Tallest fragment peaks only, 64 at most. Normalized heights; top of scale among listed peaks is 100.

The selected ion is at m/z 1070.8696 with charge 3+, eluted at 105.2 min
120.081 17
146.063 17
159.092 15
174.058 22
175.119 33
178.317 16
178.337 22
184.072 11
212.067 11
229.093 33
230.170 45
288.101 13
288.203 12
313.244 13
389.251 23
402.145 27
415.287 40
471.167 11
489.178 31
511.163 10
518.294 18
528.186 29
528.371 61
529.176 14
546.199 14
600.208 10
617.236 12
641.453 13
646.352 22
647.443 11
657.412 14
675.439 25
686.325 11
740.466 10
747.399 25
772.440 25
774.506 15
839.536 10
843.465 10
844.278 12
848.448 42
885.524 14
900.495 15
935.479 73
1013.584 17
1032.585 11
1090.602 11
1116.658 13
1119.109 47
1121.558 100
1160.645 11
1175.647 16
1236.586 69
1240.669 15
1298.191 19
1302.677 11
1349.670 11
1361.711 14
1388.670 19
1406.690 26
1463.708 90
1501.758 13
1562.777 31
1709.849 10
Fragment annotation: 1121.558 = y(9); 1463.708 = y(13); 935.479 = y(8); 1236.586 = y(10); 528.371 = internal IGK(tmt); 1119.109 = y(18)^2; 230.170 = tag ion; 848.448 = y(7); 415.287 = internal GK(tmt); 229.093 = internal NN; 175.119 = y(1); 489.178 = b(4); 1562.777 = y(14); 528.186 = b(5)-18; 402.145 = b(3); 1406.690 = y(12); 675.439 = internal GK(tmt)LF; 747.399 = y(6); 389.251 = y(3); 646.352 = y(5); 174.058 = b(1); 1388.670 = b(11); 518.294 = y(4); 146.063 = a(1); 120.081 = F immonium; 1175.647 = y(19)^2; 159.092 = W immonium; 529.176 = b(5)-17; 1361.711 = y(23)^2; 657.412 = internal EIGK(tmt); 546.199 = b(5); 288.101 = b(2); 641.453 = internal IGK(tmt)L; 1501.758 = b(12); 844.278 = b(8)-17; 617.236 = b(6); 288.203 = y(2); 686.325 = b(11)-17^2; 1349.670 = y(11); 471.167 = b(4)-18; 1090.602 = y(17)^2; 600.208 = b(6)-17; 1709.849 = y(15)
Proposed peptide: (ac)-MNNSGADEIGK(tmt)LFVGGLDWSTTQETLR
Confidence: almost certain
Theoretical neutral mass: 3209.5866 Da
Error: +0.1 ppm
Bond coverage: 25 of 26
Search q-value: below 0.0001
Protein match: DAZ-associated protein 1 (DAZAP1, Q96EP5)
Precursor neutral mass: 3209.587 Da
Residues whose order the peaks leave open: D7-E8

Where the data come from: This one is from Homo sapiens. Sample conditions: material: cultured cells. Proteins were digested with trypsin. The instrument was Orbitrap Fusion Lumos, and the fragmentation method was HCD.